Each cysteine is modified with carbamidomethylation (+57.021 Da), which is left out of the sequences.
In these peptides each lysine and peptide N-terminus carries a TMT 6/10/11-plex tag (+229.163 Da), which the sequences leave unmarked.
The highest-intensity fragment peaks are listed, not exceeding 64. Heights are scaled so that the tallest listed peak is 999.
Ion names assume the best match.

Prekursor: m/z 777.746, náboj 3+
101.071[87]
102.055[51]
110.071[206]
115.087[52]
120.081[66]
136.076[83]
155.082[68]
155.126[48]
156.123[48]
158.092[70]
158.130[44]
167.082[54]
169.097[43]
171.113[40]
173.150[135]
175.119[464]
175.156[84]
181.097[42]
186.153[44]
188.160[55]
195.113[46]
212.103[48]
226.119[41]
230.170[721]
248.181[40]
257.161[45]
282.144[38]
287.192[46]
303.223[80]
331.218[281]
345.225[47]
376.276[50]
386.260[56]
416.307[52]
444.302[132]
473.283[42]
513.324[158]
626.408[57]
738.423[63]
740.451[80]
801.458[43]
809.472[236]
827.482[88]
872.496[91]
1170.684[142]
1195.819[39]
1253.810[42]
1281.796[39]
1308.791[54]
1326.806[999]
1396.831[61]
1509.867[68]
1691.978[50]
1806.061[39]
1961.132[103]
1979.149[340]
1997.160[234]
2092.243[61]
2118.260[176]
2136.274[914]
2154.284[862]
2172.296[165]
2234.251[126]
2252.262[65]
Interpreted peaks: imm Q (101.07) | y1-NH3 (158.09) | y1 (175.12) | cleaved tag (230.17) | y2-NH3 (257.16) | a1 (303.22) | b1 (331.22) | y3 (345.23) | a2 (416.31) | b2 (444.30) | y4 (473.28) | b3-H3PO4 (513.32) | b4-H3PO4 (626.41) | b5-H3PO4 (740.45) | y7 (801.46) | y8 (872.50) | y10-H2O (1308.79) | y10 (1326.81) | y12-H3PO4 (1509.87)
Sequence: TIS[+79.9663]INS[+79.9663]PKAQTVQAVR 0.98
PTMs: phosphorylation on S3 and phosphorylation on S6 | Chemical formula: C89[13C]8H171N25[15N]2O34P2 | Theoretical neutral mass: 2330.2166 Da | Backbone bonds with an ion: 8 of 15 | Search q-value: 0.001 | From protein: PHD and RING finger domain-containing protein 1 (PHRF1, Q9P1Y6) | Taxon: Homo sapiens

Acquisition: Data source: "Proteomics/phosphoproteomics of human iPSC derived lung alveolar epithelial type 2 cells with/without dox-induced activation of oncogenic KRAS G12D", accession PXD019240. Source species: Homo sapiens. Experimental condition: strain: iPSC line with NKX2-1 GFP and SFTPC tdTomato reporters; material: iPSC-derived alveolar epithelial type 2 cells; genotype: doxycycline-inducible KRAS G12D in AAVS1; extract: phosphopeptide enrichment; tmt mix: doxycycline vs vehicle. enzyme=trypsin. The mass spectrometer was Q Exactive HF-X. Charge deconvolution was applied to those fragments whose charge was readable.